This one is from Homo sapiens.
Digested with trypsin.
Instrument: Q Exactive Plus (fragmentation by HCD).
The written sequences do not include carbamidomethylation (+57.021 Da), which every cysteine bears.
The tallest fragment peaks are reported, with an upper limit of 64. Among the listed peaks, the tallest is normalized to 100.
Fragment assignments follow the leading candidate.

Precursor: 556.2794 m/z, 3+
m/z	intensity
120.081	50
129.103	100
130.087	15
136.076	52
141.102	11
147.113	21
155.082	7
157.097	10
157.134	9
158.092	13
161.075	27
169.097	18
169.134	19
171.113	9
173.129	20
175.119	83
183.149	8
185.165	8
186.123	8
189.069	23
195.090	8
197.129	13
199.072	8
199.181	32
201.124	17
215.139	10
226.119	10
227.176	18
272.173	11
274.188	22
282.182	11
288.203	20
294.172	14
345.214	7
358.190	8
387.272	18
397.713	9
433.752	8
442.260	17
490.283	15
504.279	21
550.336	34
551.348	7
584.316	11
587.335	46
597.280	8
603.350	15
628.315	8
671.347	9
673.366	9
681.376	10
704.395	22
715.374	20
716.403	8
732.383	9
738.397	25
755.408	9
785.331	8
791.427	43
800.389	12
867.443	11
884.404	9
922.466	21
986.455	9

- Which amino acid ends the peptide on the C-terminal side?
  Residue: arginine (R).

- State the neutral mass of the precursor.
  Applying (m/z − 1.00728) × 3 yields 1665.816 Da.

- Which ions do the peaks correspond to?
  175.119: y1 +R; 288.203: y2 +L; 387.272: y3 +V; 550.336: y4 +Y; 681.376: y5 +M; 738.397: y6 +G; 867.443: y7 +E; 584.316: b5; 671.347: b6 +S; 800.389: b7 +E; 986.455: b9 +EG; 158.092: y1-NH3; 136.076: Y immonium

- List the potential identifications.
  LRQEGSEEGMYVLR (99%)